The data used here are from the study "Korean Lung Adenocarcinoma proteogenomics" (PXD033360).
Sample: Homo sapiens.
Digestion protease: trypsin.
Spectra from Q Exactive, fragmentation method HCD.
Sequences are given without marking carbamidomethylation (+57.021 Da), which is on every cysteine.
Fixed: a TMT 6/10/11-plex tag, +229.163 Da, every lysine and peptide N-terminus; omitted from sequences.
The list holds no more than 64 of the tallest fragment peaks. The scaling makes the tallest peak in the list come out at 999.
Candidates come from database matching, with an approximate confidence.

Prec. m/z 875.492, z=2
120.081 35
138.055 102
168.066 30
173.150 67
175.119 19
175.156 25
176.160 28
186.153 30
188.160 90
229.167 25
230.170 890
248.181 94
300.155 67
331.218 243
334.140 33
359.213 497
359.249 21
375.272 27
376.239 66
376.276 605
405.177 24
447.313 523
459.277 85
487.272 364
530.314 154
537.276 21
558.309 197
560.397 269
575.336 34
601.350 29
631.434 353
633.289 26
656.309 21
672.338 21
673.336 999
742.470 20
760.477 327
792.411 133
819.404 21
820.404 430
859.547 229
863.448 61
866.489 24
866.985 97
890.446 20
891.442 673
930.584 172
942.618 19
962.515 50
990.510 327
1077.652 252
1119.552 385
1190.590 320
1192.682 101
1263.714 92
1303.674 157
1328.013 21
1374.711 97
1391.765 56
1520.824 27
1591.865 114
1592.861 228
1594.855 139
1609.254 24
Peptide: EQADFAVEALAK - 0.99
Calculated monoisotopic mass: 1748.9714 Da | Intensity explained: 87% | Backbone bonds with an ion: 11 of 11 | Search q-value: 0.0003 | Order not fixed by the main ion series: none
Annotation: 120.081 = imm. F, 230.170 = tag ion, 300.155 = internal AVE, 331.218 = a1, 334.140 = internal ADF, 359.213 = b1, 359.249 = y1-NH3, 376.276 = y1, 405.177 = internal ADFA, 447.313 = y2, 459.277 = a2, 487.272 = b2, 530.314 = a3, 558.309 = b3, 560.397 = y3, 631.434 = y4, 656.309 = b4-NH3, 673.336 = b4, 742.470 = y5-H2O, 760.477 = y5, 792.411 = a5, 820.404 = b5, 859.547 = y6, 863.448 = a6, 866.489 = p-H2O^2, 866.985 = p-NH3^2, 891.442 = b6, 930.584 = y7, 962.515 = a7, 990.510 = b7, 1077.652 = y8, 1119.552 = b8, 1190.590 = b9, 1192.682 = y9, 1263.714 = y10, 1303.674 = b10, 1374.711 = b11, 1391.765 = y11